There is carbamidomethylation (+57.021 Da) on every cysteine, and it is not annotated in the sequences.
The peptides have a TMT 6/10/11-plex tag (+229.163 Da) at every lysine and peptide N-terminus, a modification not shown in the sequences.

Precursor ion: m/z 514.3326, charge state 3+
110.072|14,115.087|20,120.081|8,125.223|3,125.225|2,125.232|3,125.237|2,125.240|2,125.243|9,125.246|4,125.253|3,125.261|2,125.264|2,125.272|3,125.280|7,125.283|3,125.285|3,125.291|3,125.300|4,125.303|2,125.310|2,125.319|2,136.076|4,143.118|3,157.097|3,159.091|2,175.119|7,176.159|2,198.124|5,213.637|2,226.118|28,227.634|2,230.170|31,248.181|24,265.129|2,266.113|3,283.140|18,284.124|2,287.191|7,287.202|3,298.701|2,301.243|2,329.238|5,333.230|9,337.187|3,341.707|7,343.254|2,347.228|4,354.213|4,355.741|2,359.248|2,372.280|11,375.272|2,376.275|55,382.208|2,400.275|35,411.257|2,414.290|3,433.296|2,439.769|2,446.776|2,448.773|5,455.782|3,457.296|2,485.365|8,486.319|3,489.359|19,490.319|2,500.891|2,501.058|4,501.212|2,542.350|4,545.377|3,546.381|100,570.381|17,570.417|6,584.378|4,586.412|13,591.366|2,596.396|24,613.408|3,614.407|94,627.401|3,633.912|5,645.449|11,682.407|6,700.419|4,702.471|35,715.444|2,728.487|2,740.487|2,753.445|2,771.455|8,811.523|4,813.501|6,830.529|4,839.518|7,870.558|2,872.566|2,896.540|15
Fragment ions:
376.275: y1 +K
489.359: y2 +L
546.381: y3 +G
645.449: y4 +V
702.471: y5 +G
830.529: y6 +Q
287.191: b1 +G
400.275: b2 +L
614.407: b4 +LT
839.518: b6 +PQ
896.540: b7 +G
359.248: y1-NH3
813.501: y6-NH3
455.782: y7-NH3 2+
596.396: b4-H2O
372.280: a2
485.365: a3
586.412: a4
811.523: a6
157.097: internal GV
198.124: internal PQ-CO
226.118: internal PQ
283.140: internal PQG
382.208: internal PQGV
230.170: whole tag
Leading candidate: GLLTPQGVGLK
Confidence in the match: secure
Not ruled out: none
Elemental formula: C65[13C]8H127N15[15N]2O18; Precursor mass error: +0.4 ppm; Share of listed intensity explained: 64%; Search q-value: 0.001; Protein: NHL repeat containing 2 (NHLRC2, A0A8C5FP74); Species: Gadus morhua; Observed mass: 1539.976 Da; Stretches of unproven order: L3-T4

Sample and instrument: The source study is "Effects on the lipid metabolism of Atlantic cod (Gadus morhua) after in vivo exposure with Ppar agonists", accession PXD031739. The biological source of the sample is Gadus morhua. Sample details: material: liver. Digestion: trypsin. Spectra from Q Exactive, fragmentation method HCD.